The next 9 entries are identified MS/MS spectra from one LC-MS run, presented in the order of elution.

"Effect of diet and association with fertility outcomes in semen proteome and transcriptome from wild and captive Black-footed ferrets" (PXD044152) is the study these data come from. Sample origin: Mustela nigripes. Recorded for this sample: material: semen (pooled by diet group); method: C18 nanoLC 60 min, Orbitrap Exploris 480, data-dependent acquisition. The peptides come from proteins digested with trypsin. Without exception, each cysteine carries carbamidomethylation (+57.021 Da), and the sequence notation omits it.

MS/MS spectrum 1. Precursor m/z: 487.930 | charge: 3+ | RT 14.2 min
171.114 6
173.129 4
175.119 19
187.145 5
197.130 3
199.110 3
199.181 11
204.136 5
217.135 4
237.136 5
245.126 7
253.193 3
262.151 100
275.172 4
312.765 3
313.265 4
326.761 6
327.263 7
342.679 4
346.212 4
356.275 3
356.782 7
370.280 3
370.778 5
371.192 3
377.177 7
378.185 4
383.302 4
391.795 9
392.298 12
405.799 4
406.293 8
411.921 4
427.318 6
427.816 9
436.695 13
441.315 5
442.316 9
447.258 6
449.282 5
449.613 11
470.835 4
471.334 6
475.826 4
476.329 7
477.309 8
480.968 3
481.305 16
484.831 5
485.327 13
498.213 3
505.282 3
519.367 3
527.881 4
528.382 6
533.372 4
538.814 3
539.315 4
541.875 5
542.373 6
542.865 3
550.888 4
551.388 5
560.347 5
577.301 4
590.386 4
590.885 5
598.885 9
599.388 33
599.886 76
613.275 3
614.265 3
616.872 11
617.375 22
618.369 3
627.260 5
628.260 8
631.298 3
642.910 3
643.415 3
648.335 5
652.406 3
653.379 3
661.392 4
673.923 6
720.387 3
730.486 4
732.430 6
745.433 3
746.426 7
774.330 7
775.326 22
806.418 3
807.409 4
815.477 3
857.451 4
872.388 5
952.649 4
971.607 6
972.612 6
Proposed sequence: QMKNEVATLTAAGK
Confidence: fairly confident
Other candidates: nothing close
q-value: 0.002
Peak assignments: 204.136 y2, 275.172 y3, 346.212 y4, 447.258 y5, 560.347 y6, 613.275 b5-H2O, 614.265 b5-NH3, 631.298 b5, 661.392 y7, 732.430 y8

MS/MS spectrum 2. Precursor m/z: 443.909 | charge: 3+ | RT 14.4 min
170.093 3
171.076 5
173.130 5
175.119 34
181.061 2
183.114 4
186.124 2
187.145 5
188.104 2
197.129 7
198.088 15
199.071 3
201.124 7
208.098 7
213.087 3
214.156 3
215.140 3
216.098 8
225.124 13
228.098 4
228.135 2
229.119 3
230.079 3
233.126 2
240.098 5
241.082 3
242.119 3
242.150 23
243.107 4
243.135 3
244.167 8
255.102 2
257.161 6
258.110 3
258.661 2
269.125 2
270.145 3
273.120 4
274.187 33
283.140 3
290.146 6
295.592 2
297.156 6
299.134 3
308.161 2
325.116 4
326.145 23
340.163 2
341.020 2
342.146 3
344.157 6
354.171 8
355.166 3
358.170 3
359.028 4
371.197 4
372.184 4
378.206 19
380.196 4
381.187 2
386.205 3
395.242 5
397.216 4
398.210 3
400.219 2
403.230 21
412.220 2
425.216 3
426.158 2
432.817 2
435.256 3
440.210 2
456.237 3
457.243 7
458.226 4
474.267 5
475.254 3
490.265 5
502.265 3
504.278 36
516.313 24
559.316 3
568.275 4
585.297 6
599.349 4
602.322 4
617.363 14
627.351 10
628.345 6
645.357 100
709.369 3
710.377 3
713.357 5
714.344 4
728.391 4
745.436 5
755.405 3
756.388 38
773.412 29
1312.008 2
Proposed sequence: KNDVQQLTLDR
Confidence: confident
Other candidates: nothing close
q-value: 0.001
Peak assignments: 171.076 b3-NH3(2+), 175.119 y1, 273.120 y2-NH3, 290.146 y2, 340.163 b3-H2O, 358.170 b3, 386.205 y3-NH3, 403.230 y3, 440.210 b4-NH3, 457.243 b4, 504.278 y4, 568.275 b5-NH3, 585.297 b5, 599.349 y5-H2O, 617.363 y5, 713.357 b6, 728.391 y6-NH3

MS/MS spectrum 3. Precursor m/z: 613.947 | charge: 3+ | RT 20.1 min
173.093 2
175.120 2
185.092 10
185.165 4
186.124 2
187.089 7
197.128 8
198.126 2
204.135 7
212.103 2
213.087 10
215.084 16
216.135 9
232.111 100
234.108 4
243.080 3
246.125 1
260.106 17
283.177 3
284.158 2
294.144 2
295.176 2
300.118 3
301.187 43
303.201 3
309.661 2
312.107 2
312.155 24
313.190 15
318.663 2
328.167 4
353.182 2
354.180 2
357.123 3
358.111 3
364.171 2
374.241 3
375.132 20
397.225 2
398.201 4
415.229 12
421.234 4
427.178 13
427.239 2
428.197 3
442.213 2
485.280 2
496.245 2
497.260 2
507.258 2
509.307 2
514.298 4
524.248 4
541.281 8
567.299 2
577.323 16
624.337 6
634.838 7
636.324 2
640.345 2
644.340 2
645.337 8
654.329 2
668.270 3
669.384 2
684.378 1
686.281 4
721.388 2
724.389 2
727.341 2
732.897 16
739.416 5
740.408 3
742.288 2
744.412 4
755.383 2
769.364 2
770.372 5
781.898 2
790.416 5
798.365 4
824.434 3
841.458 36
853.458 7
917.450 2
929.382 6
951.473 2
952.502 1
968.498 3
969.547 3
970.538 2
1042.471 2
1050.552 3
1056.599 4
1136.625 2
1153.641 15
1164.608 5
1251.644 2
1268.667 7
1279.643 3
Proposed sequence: RHTATCALCDFCSLK
Confidence: fairly confident
Other candidates: nothing close
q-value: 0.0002
Peak assignments: 284.158 b5(2+), 318.663 y5-H2O(2+), 364.171 b6(2+), 507.258 y4, 567.299 b5, 636.324 y5-H2O, 654.329 y5, 727.341 b6, 769.364 y6, 770.372 a7, 798.365 b7, 929.382 y7, 1042.471 y8
Probably co-isolated: CVDPVDPSKPVMVNPGK, charge 3, m/z 613.64; its peaks: 204.135 y2, 260.106 b2, 301.187 y3, 375.132 b3, 415.229 y4, 514.298 y5, 645.337 y6, 686.281 b6, 744.412 y7, 841.458 y8, 1153.641 y11, 1268.667 y12

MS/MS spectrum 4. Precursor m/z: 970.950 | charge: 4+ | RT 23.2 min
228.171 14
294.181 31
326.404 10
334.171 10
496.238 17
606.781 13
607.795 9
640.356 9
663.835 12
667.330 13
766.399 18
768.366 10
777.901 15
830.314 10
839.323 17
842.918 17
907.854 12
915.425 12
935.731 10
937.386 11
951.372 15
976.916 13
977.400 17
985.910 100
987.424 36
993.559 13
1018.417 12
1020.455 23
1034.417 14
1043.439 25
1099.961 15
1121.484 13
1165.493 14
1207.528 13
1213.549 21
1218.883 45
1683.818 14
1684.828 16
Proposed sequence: VKPGRCPVVTGQCLMLNPPNHCETDHQCVSDFK
Confidence: fairly confident
Other candidates: nothing close
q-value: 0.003
Peak assignments: 228.171 b2, 294.181 y2, 496.238 y4, 640.356 b12(2+), 667.330 internal PGRCPV, 937.386 y15(2+), 976.916 y16-H2O(2+), 977.400 y16-NH3(2+), 985.910 y16(2+), 993.559 b9, 1020.455 y8, 1034.417 y17-NH3(2+), 1683.818 b15, 1684.828 b15+i

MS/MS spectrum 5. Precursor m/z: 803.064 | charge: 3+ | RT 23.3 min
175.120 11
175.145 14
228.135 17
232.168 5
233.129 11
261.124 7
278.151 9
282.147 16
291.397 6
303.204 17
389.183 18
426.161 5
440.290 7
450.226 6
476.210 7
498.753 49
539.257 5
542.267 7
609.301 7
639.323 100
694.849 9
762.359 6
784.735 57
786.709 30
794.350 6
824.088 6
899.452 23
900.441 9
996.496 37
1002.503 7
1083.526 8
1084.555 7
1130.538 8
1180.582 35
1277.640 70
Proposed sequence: VQGQELSPYQPPSPPAQSGFHR
Confidence: fairly confident
Other candidates: nothing close
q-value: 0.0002
Peak assignments: 175.120 y1, 228.135 b2, 233.129 internal PY-CO, 261.124 internal PY, 282.147 internal PPS, 389.183 internal PYQ, 450.226 y8(2+), 498.753 y9(2+), 542.267 b5, 639.323 y12(2+), 694.849 y13-NH3(2+), 899.452 y8, 996.496 y9, 1002.503 b9, 1083.526 y10, 1130.538 b10, 1180.582 y11, 1277.640 y12

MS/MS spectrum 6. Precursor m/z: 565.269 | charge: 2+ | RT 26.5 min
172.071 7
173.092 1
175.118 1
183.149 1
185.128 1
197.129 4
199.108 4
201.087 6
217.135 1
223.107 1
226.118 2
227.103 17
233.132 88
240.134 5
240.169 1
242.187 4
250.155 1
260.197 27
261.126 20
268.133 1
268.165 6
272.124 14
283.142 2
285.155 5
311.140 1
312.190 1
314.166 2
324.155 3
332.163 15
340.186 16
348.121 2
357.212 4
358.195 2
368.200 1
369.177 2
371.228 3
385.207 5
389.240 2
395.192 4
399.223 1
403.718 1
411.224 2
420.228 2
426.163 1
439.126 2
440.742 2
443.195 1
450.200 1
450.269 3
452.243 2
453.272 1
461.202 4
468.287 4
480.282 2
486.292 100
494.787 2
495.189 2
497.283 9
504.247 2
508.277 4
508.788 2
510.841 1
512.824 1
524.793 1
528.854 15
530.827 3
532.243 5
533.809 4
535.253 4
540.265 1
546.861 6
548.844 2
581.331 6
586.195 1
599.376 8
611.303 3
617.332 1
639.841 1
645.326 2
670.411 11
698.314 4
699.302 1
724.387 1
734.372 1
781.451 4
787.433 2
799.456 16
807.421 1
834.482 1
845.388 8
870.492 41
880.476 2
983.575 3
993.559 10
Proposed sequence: NGIFYDCIK
Confidence: fairly confident
Other candidates: nothing close
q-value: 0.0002
Peak assignments: 172.071 b2, 242.187 y2-H2O, 260.197 y2, 268.133 y4(2+), 285.155 b3, 420.228 y3, 535.253 y4, 698.314 y5, 845.388 y6
Probably co-isolated: M(+15.99)IAEAIPELK, charge 2, m/z 565.81; its peaks: 261.126 b2, 332.163 b3, 389.240 y3, 486.292 y4, 532.243 b5, 599.376 y5, 645.326 b6, 670.411 y6, 799.456 y7, 870.492 y8, 983.575 y9

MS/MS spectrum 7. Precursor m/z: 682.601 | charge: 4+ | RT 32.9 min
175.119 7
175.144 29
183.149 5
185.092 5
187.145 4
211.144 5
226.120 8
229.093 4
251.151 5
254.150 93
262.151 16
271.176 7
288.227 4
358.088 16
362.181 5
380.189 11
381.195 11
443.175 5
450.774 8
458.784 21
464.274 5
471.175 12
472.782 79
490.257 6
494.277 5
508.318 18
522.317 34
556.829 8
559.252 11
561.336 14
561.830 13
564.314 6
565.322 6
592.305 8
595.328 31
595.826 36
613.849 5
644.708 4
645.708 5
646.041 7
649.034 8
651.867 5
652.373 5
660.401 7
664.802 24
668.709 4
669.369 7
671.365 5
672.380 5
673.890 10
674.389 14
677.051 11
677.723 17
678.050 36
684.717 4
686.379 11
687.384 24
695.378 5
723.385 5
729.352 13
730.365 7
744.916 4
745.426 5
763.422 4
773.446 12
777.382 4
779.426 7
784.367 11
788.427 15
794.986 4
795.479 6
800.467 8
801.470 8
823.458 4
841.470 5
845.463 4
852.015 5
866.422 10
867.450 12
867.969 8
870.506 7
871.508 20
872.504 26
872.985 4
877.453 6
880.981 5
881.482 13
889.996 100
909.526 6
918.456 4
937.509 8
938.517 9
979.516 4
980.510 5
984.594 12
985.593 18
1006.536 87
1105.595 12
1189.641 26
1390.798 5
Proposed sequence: SPNPYPQPSAGSELIPILHHSSVSGR
Confidence: fairly confident
Other candidates: nothing close
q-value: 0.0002
Peak assignments: 175.119 y1, 185.092 b2, 490.257 y9(2+), 559.252 b5, 592.305 y6, 595.328 y11(2+), 595.826 y11(2+)+i, 651.867 y12(2+), 652.373 y12(2+)+i, 784.367 b7, 866.422 y8, 979.516 y9, 1189.641 y11

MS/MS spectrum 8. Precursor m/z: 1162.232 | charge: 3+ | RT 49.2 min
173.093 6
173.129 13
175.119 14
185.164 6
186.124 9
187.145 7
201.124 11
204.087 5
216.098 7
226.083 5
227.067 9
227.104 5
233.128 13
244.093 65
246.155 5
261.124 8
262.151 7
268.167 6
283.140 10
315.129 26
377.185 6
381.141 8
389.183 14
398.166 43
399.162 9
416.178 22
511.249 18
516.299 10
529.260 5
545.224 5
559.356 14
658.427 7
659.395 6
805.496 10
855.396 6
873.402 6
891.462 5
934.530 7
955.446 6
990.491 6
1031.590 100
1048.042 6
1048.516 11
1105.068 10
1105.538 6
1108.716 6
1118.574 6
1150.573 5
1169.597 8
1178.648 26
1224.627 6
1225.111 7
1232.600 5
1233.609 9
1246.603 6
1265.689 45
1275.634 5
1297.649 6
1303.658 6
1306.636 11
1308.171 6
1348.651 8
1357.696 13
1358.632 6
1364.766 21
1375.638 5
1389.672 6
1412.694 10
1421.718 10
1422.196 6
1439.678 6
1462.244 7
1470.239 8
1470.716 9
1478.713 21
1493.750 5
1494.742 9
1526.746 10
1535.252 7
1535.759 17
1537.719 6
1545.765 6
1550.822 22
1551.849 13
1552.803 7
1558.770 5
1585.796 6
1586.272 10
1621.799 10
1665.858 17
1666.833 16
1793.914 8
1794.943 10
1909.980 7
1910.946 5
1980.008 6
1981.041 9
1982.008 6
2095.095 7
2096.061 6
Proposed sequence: DQATIDQTFQELDADKDGEVSFPEFVSLLAR
Confidence: confident
Other candidates: nothing close
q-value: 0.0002
Peak assignments: 173.093 internal AT, 173.129 internal SL-CO, 175.119 y1, 201.124 internal SL, 216.098 a2, 226.083 b2-H2O, 227.067 b2-NH3, 227.104 internal PE, 244.093 b2, 246.155 y2, 315.129 b3, 377.185 internal QTF, 398.166 b4-H2O, 416.178 b4, 511.249 b5-H2O, 516.299 y9(2+), 529.260 b5, 559.356 y5, 658.427 y6, 805.496 y7, 855.396 b8-H2O, 873.402 b8, 934.530 y8, 990.491 y18(2+), 1031.590 y9, 1178.648 y10, 1265.689 y11, 1297.649 y23-H2O(2+), 1306.636 y23(2+), 1348.651 y24-NH3(2+), 1364.766 y12, 1412.694 y25-NH3(2+), 1478.713 y26(2+), 1526.746 y27-NH3(2+), 1535.252 y27(2+), 1535.759 y27(2+)+i, 1550.822 y14, 1585.796 y28(2+), 1665.858 y15, 1793.914 y16, 1980.008 y18

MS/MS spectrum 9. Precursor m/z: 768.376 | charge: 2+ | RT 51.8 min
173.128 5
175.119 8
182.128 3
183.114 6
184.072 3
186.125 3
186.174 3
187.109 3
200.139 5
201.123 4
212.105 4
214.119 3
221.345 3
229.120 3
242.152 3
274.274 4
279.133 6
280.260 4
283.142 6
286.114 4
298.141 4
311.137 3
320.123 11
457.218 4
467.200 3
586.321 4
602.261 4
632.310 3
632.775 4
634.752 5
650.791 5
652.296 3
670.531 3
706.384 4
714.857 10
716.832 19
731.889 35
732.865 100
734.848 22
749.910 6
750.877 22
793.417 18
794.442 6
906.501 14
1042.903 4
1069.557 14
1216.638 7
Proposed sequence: DGFFYLSFAEALR
Confidence: fairly confident
Other candidates: nothing close
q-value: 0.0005
Peak assignments: 175.119 y1, 320.123 b3, 706.384 y6, 793.417 y7, 906.501 y8, 1069.557 y9, 1216.638 y10